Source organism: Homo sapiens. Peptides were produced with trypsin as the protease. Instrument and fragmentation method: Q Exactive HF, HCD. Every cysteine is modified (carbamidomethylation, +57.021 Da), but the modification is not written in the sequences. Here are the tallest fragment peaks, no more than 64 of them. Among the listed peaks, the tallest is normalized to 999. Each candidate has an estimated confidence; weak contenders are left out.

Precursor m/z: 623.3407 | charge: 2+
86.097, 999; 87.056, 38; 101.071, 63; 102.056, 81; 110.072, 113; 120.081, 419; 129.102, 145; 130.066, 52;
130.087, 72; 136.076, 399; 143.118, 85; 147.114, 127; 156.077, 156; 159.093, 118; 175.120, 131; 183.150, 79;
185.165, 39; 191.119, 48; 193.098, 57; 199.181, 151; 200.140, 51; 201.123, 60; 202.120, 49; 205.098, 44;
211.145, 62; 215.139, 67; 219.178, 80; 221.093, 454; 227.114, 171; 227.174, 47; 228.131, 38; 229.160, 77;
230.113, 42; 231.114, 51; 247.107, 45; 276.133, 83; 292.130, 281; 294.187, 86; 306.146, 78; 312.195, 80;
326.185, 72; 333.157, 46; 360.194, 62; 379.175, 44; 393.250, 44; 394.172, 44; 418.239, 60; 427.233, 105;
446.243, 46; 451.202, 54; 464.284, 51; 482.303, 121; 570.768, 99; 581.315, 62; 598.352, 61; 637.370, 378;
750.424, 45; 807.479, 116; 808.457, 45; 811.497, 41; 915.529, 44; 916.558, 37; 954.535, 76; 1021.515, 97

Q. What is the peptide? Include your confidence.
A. YGAFGLPITVAH [almost certain, 99%]

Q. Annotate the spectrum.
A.
mz,ion
86.097,L/I immonium
110.072,H immonium
120.081,F immonium
136.076,Y immonium
156.077,y_1
183.150,LP-CO internal
193.098,a_2
201.123,TV internal
205.098,FG internal
211.145,LP internal
215.139,IT internal
221.093,b_2
227.114,y_2
276.133,GAF internal
292.130,b_3
312.195,PIT internal
326.185,y_3
333.157,GAFG internal
427.233,y_4
637.370,y_6
807.479,y_8
954.535,y_9

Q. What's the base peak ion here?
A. The signal at m/z 86.097 corresponds to L/I immonium, namely the immonium ion of leucine or isoleucine.